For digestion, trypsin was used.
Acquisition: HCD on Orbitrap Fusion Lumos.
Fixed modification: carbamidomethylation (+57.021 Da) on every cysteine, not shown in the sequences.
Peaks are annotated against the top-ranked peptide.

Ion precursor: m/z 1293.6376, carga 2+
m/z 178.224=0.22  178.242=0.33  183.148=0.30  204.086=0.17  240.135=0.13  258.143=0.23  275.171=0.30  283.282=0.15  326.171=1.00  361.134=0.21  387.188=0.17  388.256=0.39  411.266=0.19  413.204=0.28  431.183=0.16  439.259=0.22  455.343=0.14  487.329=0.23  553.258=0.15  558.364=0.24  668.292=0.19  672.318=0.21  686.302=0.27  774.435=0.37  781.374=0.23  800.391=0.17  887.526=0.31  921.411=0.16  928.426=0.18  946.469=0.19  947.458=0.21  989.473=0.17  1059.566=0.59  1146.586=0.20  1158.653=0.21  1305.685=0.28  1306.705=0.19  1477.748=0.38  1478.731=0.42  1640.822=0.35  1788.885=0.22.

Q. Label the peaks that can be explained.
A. 275.171 (y2+ +QK), 388.256 (y3+ +I), 487.329 (y4+ +V), 558.364 (y5+ +A), 774.435 (y7+ +SE), 887.526 (y8+ +I), 1059.566 (y10+ +GD), 1158.653 (y11+ +V), 1305.685 (y12+ +F), 1477.748 (y14+ +GD), 1640.822 (y15+ +Y), 361.134 (b4+), 686.302 (b7+ +PID), 946.469 (b9+ +LF), 258.143 (y2-NH3+), 553.258 (b6-H2O+), 668.292 (b7-H2O+), 781.374 (b8-H2O+), 928.426 (b9-H2O+), 326.171 (internal PID), 387.188 (internal SEAV), 413.204 (internal DSPI), 439.259 (internal PIDL)

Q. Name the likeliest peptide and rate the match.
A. ASDSPIDLFYGDFVGDISEAVIQK
P(correct): 0.99

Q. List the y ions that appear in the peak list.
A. y2, y3, y4, y5, y7, y8, y10, y11, y12, y14 and y15.

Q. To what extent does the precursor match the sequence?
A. With a calculated m/z of 1293.6341, the error comes to +2.7 ppm.

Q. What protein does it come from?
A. Guanine deaminase (Gda, Q9R111), residues 404 to 427.

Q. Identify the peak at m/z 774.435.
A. The ion y7+ accounts for m/z 774.435: the last 7 residues (SEAVIQK), charge 1+.